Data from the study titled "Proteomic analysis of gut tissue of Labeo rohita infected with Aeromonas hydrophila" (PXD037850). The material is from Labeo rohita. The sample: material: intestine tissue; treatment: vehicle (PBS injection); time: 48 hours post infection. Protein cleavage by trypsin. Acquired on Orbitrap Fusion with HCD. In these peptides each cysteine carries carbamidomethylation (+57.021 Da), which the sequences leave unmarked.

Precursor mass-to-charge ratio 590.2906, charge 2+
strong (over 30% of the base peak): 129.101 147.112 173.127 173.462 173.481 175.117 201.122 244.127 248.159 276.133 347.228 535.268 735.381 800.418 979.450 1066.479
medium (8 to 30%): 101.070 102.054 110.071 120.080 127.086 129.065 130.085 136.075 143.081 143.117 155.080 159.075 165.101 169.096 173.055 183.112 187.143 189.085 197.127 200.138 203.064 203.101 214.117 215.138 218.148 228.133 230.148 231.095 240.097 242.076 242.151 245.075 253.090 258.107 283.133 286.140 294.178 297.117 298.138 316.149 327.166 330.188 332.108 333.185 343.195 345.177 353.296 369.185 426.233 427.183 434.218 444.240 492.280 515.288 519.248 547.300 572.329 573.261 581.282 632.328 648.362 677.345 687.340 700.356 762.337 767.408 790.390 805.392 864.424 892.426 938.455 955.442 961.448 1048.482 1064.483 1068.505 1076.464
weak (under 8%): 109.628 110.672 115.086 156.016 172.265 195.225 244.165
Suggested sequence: LSDESLTSEAK [99%]
Molecular formula: C48H82N12O22
Calculated mass: 1178.5667 Da
Backbone bonds with an ion: 8 of 10
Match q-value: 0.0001
Neutral mass: 1178.567 Da
Order not shown by the fragments: S5-L6, S8-E9
Peak labels:
102.054	imm E
129.101	y_1-H2O
130.085	y_1-NH3
147.112	y_1
173.127	a_2
183.112	b_2-H2O
200.138	y_2-H2O
201.122	b_2
218.148	y_2
298.138	b_3-H2O
316.149	b_3
332.108	SDE internal
427.183	b_4-H2O
434.218	y_4
535.268	y_5
581.282	parent-H2O++
735.381	y_7
864.424	y_8
961.448	y_9-H2O
979.450	y_9
1048.482	y_10-H2O
1066.479	y_10